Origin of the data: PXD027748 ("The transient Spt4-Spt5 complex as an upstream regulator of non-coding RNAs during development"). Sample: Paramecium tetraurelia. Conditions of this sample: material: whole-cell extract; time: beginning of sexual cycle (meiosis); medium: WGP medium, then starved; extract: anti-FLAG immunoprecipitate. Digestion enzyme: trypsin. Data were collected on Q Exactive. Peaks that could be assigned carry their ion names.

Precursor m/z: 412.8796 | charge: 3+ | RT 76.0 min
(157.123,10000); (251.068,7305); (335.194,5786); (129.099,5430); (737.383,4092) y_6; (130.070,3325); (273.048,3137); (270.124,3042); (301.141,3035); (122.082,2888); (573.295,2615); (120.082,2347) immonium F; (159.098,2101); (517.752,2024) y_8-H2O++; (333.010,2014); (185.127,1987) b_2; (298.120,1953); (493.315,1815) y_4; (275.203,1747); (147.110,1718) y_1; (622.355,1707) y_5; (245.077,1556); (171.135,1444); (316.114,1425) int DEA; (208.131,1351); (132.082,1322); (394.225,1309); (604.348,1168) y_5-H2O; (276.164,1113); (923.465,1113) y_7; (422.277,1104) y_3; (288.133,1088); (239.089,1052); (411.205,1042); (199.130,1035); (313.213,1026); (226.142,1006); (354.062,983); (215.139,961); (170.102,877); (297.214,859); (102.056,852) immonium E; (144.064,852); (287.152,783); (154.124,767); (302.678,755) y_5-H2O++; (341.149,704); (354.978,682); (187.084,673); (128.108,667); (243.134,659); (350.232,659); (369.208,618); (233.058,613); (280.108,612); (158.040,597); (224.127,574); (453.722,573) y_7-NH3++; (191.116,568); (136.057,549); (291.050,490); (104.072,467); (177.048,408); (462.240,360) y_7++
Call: ALEWDEAFKK (confidence 0.99)
Theoretical neutral mass: 1235.6186 Da
Share of listed intensity explained: 21%
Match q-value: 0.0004
Measured neutral mass: 1235.617 Da
Order not fixed by the main ion series: A1-L2, F8-K9